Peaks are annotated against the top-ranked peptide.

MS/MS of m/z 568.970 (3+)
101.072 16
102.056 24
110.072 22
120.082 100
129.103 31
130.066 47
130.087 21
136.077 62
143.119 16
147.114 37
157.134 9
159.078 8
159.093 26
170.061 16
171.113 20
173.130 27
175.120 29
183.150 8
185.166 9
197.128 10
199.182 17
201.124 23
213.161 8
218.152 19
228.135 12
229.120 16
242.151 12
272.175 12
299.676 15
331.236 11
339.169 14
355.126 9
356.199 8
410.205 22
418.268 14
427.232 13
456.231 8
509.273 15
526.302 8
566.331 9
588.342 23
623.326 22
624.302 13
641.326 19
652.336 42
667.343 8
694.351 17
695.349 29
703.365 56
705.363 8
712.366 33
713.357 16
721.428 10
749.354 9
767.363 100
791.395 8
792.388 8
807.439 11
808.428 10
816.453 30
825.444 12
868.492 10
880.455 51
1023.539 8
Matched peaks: y1 +K at 147.114 | y2 +A at 218.152 | y3 +L at 331.236 | y4 +S at 418.268 | y6 +SM[+15.9949] at 652.336 | y7 +D at 767.363 | y8 +I at 880.455 | b2 +QL at 242.151 | b3 +N at 356.199 | b4 +A at 427.232 | b5 +V at 526.302 | b6 +D at 641.326 | b7 +A at 712.366 | b8 +L at 825.444 | y1-H2O at 129.103 | y1-NH3 at 130.087 | y2-NH3 at 201.124 | y6-CH4SO at 588.342 | y7-CH4SO at 703.365 | y7-H2O at 749.354 | y8-CH4SO at 816.453 | b3-NH3 at 339.169 | b4-NH3 at 410.205 | b5-NH3 at 509.273 | b6-H2O at 623.326 | b6-NH3 at 624.302 | b7-H2O at 694.351 | b8-H2O at 807.439 | b8-NH3 at 808.428 | a1 at 101.072 | int(AV-CO) at 143.119 | int(AV) at 171.113 | int(LN) at 228.135 | int(ID) at 229.120
Best hit: QLNAVDALIDSM[+15.9949]SLAK
Chance of being right: 99%
Alternative assignments: none
Molecular formula: C72H125N19O26S | Calculated monoisotopic mass: 1703.8764 Da | Bonds covered: 13 of 15 | Organism: Homo sapiens | Precursor neutral mass: 1703.888 Da

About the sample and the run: Taxonomy: Homo sapiens. The peptides come from proteins digested with trypsin. The instrument was Q Exactive HF, and the fragmentation method was HCD.